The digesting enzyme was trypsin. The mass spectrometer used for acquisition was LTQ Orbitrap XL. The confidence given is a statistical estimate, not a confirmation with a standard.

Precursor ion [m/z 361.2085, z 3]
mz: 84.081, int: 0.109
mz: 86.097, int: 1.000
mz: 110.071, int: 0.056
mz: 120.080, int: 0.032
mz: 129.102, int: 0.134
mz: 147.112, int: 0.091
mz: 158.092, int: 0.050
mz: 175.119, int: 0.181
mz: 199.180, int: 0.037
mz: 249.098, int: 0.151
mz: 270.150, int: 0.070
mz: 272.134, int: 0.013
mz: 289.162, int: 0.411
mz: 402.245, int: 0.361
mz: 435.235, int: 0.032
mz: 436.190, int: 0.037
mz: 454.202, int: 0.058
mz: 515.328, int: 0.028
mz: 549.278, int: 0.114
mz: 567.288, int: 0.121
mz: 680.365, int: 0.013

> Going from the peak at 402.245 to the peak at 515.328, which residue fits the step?
The distance between the peaks is 113.083, which fits the residue mass of leucine or isoleucine (L/I), 113.084.

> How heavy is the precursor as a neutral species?
Neutral mass: 1080.604 Da; formula: (m/z − 1.00728) × 3.

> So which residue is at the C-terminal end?
R, arginine.

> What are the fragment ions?
y1+ +R (175.119); y3+ +GG (289.162); y4+ +I (402.245); y5+ +I (515.328); b5+ (454.202); b6+ +I (567.288); b7+ +I (680.365); y1-NH3+ (158.092); y3-NH3+ (272.134); b5-H2O+ (436.190); b6-H2O+ (549.278); Imm-L/I (86.097); Imm-H (110.071)

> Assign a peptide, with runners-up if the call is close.
1. SGAHTIIIGGR: almost certain

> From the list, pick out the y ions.
y1, y3, y4 and y5.